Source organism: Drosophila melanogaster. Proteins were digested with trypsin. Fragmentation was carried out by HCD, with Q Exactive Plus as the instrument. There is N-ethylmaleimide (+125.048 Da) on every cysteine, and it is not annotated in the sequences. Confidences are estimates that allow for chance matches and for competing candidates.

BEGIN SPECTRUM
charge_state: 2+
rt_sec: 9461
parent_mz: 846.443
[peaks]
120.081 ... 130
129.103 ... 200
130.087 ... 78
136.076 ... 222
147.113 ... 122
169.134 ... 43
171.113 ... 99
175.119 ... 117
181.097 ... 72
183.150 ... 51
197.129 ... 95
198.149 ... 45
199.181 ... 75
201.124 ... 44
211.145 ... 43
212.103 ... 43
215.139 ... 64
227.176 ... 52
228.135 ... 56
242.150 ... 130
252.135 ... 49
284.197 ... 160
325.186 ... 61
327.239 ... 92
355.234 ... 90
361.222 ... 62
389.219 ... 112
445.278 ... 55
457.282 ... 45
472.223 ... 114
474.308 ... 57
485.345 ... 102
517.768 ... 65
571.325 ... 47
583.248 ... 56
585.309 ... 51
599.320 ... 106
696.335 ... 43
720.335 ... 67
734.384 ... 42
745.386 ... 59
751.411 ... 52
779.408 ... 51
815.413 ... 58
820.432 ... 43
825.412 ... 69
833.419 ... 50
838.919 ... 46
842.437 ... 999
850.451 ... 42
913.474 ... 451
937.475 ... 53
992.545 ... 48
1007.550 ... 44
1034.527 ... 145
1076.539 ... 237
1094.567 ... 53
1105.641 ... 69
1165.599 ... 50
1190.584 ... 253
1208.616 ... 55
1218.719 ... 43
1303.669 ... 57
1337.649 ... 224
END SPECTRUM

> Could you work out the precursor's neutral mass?
1690.871 Da. Working: subtract the proton mass 1.00728 from the m/z, then multiply by 2.

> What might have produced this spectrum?
IGLAFNYAPGNENALK (confidence 99%)

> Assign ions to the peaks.
* 842.437 = y8
* 913.474 = y9
* 1190.584 = y11
* 1076.539 = y10
* 1337.649 = y12
* 136.076 = imm. Y
* 129.103 = y1-H2O
* 284.197 = b3
* 242.150 = internal-GLA
* 120.081 = imm. F
* 147.113 = y1
* 389.219 = internal-GLAF
* 599.320 = b6-NH3
* 171.113 = b2
* 327.239 = a4
* 355.234 = b4
* 130.087 = y1-NH3
* 825.412 = y8-NH3
* 745.386 = y7
* 583.248 = internal-PGNENA
* 445.278 = y4
* 751.411 = a7
* 779.408 = b7
* 833.419 = b8-NH3
* 696.335 = y13-NH3 2+
* 850.451 = b8

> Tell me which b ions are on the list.
b2, b3, b4, b7 and b8.

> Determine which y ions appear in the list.
y1, y4, y7, y8, y9, y10, y11 and y12.

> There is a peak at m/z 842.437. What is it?
Assignment for m/z 842.437: y8, i.e. the last 8 residues (PGNENALK), charge 1+.

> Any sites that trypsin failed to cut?
No missed cleavages.